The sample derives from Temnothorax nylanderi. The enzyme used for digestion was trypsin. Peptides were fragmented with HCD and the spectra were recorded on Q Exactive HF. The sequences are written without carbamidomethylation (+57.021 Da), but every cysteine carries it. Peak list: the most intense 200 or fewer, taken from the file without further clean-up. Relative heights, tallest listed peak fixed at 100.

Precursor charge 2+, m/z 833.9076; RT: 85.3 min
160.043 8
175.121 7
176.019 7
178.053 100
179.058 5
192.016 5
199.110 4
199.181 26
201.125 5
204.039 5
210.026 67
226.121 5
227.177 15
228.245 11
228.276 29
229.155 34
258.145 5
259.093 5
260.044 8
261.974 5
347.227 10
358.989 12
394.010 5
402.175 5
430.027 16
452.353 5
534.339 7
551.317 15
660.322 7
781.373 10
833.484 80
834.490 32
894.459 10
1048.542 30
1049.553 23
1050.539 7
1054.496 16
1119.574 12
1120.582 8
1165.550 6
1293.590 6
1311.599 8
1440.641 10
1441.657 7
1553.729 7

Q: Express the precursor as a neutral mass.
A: Neutral mass: 1665.801 Da; formula: (m/z − 1.00728) × 2.

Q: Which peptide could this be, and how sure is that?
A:
1. ILEEQCLDDGFSLK (0.99)

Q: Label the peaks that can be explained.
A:
347.227	y3 +SLK
551.317	y5 +GF
781.373	y7 +DD
894.459	y8 +L
1054.496	y9 +C
1311.599	y11 +EQ
1440.641	y12 +E
1553.729	y13 +L
227.177	b2 +IL
1293.590	y11-18
199.181	a2
1441.657	y12 isotope

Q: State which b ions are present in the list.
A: b2.

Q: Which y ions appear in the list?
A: y3, y5, y7, y8, y9, y11, y12 and y13.

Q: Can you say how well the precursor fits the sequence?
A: Expected m/z 833.9033; deviation +5.2 ppm.